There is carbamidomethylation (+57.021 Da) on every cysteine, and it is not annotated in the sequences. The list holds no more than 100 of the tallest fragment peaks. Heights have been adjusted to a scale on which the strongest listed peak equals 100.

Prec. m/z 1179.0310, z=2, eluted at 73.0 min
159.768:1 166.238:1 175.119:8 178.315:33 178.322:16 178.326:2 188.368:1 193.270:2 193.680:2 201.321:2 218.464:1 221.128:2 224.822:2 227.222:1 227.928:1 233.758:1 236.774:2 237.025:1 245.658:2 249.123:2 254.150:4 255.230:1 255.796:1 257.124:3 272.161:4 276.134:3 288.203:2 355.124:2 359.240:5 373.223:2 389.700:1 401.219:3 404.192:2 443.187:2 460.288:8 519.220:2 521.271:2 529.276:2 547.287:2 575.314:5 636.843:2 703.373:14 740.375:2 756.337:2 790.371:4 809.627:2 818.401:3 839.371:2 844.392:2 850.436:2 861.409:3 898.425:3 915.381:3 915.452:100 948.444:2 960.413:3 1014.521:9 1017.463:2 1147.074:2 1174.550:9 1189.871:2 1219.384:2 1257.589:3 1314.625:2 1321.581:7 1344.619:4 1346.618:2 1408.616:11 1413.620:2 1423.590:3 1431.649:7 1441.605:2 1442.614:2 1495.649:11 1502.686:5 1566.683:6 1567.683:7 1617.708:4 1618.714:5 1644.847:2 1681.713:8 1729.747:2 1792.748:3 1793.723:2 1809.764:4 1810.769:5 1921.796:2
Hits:
1. GLTFQQN[Deamidated]ASSM[Oxidation]CVPDQDTAIR picked at isotope +1, highly likely
Modified residues: deamidation on N7 and oxidation on M11
Molecular formula: C96H154N28O37S2
Monoisotopic mass: 2355.0471 Da
Intensity explained: 73%
Order not fixed by the main ion series: G1-T3, F4-Q5
Annotated peaks: y8 = 915.452, y6 = 703.373, y12 = 1408.616, y13 = 1495.649, y10 = 1174.550, y9 = 1014.521, y4 = 460.288, y1 = 175.119, y15 = 1681.713, y11 = 1321.581, y13-CH4SO = 1431.649, y14 isotope = 1567.683, y14 = 1566.683, y16 isotope = 1810.769, y15-CH4SO isotope = 1618.714, y5 = 575.314, y14-CH4SO = 1502.686, y3 = 359.240, y15-CH4SO = 1617.708, y16 = 1809.764, b3 = 272.161, y12-CH4SO = 1344.619, b3-H2O = 254.150, b7 = 790.371, b8 = 861.409, internal FQ = 276.134, y17-H2O 2+ = 960.413, y11-CH4SO = 1257.589, b4-H2O = 401.219, y16-NH3 = 1792.748, y8-NH3 = 898.425, internal QQ = 257.124, y7 = 818.401, b13-H2O = 1423.590, b9 = 948.444, internal TF-CO = 221.128, b5 = 547.287, y2 = 288.203, b10-H2O = 1017.463, internal FQQN[Deamidated] = 519.220, internal FQQ = 404.192, b13 isotope = 1442.614, internal TF = 249.123, a13 = 1413.620, b5-H2O = 529.276, b13 = 1441.605, internal QQN[Deamidated]A = 443.187

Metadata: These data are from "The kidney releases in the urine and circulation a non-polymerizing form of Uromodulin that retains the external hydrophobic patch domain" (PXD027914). Organism: Homo sapiens. Conditions of this sample: method: Orbitrap Fusion Lumos, trypsin digest, EThcD. Protease for the digest: trypsin. Fragmentation = HCD.